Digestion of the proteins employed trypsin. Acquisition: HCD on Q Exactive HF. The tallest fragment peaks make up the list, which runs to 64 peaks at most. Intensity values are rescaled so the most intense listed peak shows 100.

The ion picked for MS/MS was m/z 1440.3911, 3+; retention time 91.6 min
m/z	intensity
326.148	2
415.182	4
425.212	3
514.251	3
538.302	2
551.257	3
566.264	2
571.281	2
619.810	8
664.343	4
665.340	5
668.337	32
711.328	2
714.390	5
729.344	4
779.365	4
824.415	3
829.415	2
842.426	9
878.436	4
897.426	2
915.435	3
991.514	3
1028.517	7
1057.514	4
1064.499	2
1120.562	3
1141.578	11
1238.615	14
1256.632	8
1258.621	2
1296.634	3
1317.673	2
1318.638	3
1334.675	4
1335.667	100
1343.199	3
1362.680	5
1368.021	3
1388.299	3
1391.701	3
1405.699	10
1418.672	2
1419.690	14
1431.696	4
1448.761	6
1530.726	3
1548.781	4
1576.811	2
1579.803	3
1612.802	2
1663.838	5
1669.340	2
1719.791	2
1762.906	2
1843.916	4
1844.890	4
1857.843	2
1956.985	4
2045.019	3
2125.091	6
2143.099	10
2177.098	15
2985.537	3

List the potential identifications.
GGHTNVVSYLLDYPNNVLSVPTTDVSQLPPPSQDQSQVPR
P(correct): 0.99

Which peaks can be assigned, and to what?
326.15 internal-PNN
415.18 internal-PTTD
425.21 internal-PNNV
514.25 y9-NH3 2+
538.30 internal-PNNVL
566.26 b6
571.28 y10 2+
619.81 y11 2+
665.34 b7
668.34 y12 2+
714.39 y6
829.42 y7
897.43 b9-H2O
915.44 b9
1028.52 b10
1120.56 b21 2+
1238.62 y11
1256.63 b12
1318.64 y12-NH3
1335.67 y12
1391.70 a13
1419.69 b13
1448.76 y13
1576.81 y14
1663.84 y15
1762.91 y16
1843.92 b17
1956.99 b18
2125.09 b20-H2O
2143.10 b20
2177.10 y20

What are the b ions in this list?
b6, b7, b9, b10, b12, b13, b17, b18, b20 and b21.

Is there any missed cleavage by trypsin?
Count: 0.

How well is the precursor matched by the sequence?
Error +0.2 ppm vs. calculated m/z 1440.3908.

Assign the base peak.
You are looking at y12 at m/z 1335.667, which corresponds to the last 12 residues (PPPSQDQSQVPR), charge 1+.